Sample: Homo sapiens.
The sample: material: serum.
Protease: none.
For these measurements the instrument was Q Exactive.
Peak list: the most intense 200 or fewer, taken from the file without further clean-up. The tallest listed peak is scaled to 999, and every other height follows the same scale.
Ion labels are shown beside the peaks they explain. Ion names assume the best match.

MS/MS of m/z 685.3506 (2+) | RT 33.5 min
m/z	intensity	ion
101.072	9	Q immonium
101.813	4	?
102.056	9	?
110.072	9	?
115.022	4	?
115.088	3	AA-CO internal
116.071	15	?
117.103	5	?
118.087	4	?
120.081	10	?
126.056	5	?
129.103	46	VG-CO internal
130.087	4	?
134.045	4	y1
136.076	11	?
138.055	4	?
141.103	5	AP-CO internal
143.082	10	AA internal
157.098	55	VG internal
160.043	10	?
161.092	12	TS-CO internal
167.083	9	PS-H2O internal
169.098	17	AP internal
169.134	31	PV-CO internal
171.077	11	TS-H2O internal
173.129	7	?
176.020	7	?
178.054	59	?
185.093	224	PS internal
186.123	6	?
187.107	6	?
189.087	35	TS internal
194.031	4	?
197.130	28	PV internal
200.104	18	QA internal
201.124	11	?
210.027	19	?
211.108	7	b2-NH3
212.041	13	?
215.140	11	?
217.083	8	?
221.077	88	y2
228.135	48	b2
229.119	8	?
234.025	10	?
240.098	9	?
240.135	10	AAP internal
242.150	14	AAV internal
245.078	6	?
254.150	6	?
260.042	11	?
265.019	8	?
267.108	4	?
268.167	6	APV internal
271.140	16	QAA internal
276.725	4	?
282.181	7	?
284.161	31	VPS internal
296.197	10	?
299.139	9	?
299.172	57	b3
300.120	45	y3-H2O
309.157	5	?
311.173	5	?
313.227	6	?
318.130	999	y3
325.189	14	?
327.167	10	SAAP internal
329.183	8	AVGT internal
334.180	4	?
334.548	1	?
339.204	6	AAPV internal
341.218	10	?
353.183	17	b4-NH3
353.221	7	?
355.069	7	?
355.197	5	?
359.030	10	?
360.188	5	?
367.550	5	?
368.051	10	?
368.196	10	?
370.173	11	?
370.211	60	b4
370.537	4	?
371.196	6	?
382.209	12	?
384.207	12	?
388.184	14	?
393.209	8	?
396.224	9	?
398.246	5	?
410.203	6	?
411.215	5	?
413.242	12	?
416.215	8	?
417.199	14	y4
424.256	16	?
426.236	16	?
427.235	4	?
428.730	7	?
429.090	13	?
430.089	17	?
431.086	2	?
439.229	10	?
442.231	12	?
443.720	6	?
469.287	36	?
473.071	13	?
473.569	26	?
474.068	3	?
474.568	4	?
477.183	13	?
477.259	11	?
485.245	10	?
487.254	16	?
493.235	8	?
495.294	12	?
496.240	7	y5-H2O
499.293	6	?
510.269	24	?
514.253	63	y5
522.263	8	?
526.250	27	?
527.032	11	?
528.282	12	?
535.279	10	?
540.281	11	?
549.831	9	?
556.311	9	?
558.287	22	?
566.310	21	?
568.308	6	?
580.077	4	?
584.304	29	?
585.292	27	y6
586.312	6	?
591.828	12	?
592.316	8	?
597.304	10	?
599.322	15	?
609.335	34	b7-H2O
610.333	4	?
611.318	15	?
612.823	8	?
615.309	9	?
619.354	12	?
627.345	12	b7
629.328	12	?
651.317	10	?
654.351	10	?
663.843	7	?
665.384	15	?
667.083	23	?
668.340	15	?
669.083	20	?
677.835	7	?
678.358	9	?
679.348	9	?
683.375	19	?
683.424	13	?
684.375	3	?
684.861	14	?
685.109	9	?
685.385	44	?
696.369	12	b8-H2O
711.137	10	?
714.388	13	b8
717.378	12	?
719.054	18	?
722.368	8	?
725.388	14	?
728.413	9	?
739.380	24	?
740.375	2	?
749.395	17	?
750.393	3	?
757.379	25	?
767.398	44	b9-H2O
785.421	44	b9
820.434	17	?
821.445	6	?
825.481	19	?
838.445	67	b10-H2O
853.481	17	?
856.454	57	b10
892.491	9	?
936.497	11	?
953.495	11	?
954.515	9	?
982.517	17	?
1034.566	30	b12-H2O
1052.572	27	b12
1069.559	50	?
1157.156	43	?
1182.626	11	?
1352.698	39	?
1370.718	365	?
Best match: VQAAVGTSAAPVPSD
Match confidence: 99%
Next best: none in contention
Modifications: none; Molecular formula: C58H96N16O22; Monoisotopic mass: 1368.6885 Da; Error: -1.4 ppm; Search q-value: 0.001; Species: Homo sapiens; Order taken from the database: V1-Q2, V5-T7